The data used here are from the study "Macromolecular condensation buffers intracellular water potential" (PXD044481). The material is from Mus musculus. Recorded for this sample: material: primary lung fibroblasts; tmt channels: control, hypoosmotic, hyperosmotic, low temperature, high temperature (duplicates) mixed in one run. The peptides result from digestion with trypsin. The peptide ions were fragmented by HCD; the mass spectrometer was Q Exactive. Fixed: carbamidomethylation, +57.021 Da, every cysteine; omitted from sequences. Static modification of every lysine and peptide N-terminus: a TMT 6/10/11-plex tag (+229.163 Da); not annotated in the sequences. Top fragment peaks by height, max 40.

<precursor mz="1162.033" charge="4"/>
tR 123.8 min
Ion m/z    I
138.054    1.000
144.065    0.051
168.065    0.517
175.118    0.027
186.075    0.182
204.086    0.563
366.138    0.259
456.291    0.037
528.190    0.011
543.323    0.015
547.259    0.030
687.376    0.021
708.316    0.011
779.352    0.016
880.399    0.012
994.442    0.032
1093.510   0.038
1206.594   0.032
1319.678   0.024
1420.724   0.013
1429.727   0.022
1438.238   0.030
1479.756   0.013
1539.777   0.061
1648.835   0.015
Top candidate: not identified
Neutral mass: 4644.103 Da